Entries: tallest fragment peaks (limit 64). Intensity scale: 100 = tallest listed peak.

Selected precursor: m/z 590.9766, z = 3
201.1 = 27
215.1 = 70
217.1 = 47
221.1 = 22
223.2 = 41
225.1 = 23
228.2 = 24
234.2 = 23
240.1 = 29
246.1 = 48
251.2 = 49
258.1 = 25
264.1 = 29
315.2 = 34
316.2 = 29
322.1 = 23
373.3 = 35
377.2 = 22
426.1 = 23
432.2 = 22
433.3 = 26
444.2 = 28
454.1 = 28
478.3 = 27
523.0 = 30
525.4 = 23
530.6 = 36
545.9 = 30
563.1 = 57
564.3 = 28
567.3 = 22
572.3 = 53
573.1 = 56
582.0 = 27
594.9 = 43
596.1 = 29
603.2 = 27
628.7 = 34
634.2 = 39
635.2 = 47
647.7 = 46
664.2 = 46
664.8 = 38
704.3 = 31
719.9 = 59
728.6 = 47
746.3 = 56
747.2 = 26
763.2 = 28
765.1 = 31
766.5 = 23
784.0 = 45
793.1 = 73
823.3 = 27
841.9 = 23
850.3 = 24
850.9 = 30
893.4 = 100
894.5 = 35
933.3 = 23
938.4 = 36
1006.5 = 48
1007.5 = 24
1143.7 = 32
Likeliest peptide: ADEQAIHIFSENLRK
Confidence in the match: 99%
Modifications: none; Calculated mass: 1769.9060 Da; Precursor mass error: +1.1 ppm; Backbone bonds with an ion: 9 of 14; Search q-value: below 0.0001; Order not shown by the fragments: S10-K15
Assigned peaks: 426.1 = b4-18 | 444.2 = b4 | 567.3 = y14^3 | 572.3 = y9^2 | 628.7 = y10^2 | 664.2 = y11^2 | 728.6 = y12^2 | 746.3 = y6 | 747.2 = y6 iso1 | 765.1 = b7 | 793.1 = y13^2 | 850.9 = y14^2 | 893.4 = y7 | 894.5 = y7 iso1 | 1006.5 = y8 | 1007.5 = y8 iso1 | 1143.7 = y9

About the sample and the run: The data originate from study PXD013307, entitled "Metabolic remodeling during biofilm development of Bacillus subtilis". This one is from Bacillus subtilis subsp. subtilis NCIB 3610 = ATCC 6051 = DSM 10. The sample: strain: NCIB 3610; material: pellicle biofilm cells; time: 32 h. Protease: trypsin. Fragment ions were generated by HCD. Fragment tolerance: 0.5 m/z.